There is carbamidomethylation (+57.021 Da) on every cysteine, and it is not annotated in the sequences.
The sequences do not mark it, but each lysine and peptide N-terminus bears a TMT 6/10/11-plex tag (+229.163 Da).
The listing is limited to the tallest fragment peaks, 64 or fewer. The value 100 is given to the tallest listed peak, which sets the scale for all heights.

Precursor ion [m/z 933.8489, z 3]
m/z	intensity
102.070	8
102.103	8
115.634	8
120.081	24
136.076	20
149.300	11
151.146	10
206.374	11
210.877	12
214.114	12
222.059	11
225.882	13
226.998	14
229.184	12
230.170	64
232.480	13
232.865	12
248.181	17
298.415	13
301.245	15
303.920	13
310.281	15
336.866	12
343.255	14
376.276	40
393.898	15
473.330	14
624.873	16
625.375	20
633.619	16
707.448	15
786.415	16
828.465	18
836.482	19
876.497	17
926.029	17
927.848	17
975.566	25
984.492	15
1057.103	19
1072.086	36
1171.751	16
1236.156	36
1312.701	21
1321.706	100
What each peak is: 836.482: y14^2 | 1072.086: y19^2 | 1236.156: y22^2 +NVD | 786.415: b5 | 1312.701: b11 | 876.497: b15^2 | 926.029: b16^2 +V | 975.566: b17^2 +V | 1057.103: b18^2 +Y | 301.245: a1 | 927.848: precursor-H2O^3 | 136.076: immonium Y | 230.170: intact tag
Plausible peptides: {"VNVDEVGGEALGRLLVVYPWTQR": "90%"}
Matched intensity: 37%
Bond coverage: 9 of 22
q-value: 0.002
Observed mass: 2798.525 Da

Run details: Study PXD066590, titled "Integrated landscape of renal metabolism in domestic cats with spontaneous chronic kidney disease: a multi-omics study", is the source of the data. Sample origin: Felis catus. Sample details: material: kidney medulla. Digested with trypsin. Instrument = Orbitrap Fusion Lumos.